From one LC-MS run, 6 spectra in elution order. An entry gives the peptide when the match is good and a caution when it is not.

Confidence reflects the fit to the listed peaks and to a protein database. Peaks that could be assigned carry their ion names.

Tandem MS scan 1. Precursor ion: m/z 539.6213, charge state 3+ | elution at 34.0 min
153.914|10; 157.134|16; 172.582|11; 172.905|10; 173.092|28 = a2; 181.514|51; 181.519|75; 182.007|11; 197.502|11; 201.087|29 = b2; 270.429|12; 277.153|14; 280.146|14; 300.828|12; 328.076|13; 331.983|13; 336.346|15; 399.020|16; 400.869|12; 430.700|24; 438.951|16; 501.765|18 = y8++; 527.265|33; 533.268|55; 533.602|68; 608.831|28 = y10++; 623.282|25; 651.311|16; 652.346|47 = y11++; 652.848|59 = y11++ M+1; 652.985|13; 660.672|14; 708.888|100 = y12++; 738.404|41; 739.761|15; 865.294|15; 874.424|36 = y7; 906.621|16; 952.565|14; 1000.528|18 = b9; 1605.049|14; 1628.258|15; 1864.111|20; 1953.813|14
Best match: AEISTLKQEIEAER
Chance of being right: 90%
Theoretical neutral mass: 1615.8417 Da | Residues whose order the peaks leave open: A1-E2, T5-L6, Q8-E9, I10-R14

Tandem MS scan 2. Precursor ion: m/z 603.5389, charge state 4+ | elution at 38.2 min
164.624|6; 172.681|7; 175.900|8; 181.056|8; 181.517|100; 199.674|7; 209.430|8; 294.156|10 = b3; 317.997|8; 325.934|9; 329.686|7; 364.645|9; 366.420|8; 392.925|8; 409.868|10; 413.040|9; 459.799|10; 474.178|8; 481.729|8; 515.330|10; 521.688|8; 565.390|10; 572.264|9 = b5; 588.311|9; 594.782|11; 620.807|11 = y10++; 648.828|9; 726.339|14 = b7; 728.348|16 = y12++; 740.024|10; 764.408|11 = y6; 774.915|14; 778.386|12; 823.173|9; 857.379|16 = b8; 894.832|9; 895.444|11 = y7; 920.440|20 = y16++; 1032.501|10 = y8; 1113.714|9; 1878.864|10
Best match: GHVFMPGMVNTHAHMFQSLNR
Chance of being right: 90%
Theoretical neutral mass: 2410.1245 Da | Residues whose order the peaks leave open: G1-V3, F4-M5, P6-G7, N10-T11, H12-A13, F16-R21

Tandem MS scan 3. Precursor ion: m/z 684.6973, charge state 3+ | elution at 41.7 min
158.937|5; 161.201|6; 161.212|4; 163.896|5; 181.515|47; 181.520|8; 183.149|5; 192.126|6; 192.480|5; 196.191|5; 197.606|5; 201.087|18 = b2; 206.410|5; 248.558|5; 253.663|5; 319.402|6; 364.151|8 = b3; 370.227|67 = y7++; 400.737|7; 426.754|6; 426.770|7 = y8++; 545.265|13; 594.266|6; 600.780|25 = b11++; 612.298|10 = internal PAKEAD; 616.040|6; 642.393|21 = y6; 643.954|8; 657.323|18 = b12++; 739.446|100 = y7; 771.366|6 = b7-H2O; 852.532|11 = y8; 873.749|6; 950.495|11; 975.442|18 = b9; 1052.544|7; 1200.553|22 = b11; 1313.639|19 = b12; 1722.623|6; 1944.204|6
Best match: AEYPAKEADPQLPPLTGVR
Chance of being right: 90%
Theoretical neutral mass: 2051.0688 Da | Residues whose order the peaks leave open: A1-E2, P4-D9, P10-Q11, P14-R19

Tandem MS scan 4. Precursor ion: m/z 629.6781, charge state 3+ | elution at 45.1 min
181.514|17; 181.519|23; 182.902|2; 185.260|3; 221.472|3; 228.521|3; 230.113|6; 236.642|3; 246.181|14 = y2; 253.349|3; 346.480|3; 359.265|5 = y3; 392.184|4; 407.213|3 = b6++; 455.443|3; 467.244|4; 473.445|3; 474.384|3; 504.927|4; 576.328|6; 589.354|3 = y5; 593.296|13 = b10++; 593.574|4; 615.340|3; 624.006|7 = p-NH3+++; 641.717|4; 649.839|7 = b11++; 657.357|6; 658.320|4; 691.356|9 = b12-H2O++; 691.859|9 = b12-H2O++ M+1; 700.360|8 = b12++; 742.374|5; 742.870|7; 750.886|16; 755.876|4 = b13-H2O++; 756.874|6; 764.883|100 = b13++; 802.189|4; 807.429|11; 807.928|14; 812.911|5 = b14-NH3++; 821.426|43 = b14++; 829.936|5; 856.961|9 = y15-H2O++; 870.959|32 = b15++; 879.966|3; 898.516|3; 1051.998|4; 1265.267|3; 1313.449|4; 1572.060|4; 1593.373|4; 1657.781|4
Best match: REELEREAATITELVK
Chance of being right: 90%
Theoretical neutral mass: 1886.0109 Da | Residues whose order the peaks leave open: R1-R6, E7-T10

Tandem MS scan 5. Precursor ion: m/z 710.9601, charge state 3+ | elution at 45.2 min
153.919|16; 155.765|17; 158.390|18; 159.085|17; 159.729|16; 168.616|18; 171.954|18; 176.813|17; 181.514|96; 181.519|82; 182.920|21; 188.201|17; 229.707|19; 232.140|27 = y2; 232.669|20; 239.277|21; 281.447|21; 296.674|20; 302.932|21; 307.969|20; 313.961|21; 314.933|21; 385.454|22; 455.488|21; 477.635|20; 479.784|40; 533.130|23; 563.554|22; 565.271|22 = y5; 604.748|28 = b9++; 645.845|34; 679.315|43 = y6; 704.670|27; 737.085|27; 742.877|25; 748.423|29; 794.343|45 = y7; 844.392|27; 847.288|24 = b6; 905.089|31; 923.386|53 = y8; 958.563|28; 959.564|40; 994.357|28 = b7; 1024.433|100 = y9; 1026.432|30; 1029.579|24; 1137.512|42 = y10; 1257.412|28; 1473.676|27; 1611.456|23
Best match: EC[Carbamidomethyl]HC[Carbamidomethyl]M[Oxidation]LFLTEDNDFAGR
Chance of being right: 99%
Theoretical neutral mass: 2129.8605 Da | Residues whose order the peaks leave open: E1-L6, D13-A15, G16-R17

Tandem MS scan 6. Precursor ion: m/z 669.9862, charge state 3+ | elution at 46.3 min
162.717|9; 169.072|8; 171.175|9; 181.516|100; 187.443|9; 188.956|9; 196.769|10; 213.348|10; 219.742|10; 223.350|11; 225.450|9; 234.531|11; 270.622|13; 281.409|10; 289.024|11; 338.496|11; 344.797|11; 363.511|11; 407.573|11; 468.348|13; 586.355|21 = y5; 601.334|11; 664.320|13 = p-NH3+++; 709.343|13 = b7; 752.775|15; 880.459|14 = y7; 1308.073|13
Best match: GHSGLWATC[Carbamidomethyl]SAFM[Oxidation]PLTQK
Chance of being right: 60%
Also possible: another sequence or form 40%

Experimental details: Species: Chlamydomonas reinhardtii. The study determines the structure of retrograde intraflagellar transport trains in Chlamydomonas cilia using cryo-electron tomography and in situ cross-linking mass spectrometry. Cilia from a temperature-sensitive dynein-2 mutant, shifted to the restrictive temperature to enrich retrograde trains, were cross-linked with DSSO during deciliation. Size-exclusion fractions of the digest were analysed by LC-MS in two independent preparations. Conditions of this sample: strain: CC-4422 (dhc1b-3, mt+); genotype: dhc1b-3 temperature-sensitive dynein-2 heavy chain mutant; material: cilia; treatment: 34 °C for 10 hours, in situ DSSO cross-linking; medium: Tris-acetate-phosphate (TAP); extract: DSSO cross-linked peptides, size exclusion chromatography fraction; fraction: SEC C4. The peptides result from digestion with trypsin. The measurements were made on Orbitrap Eclipse.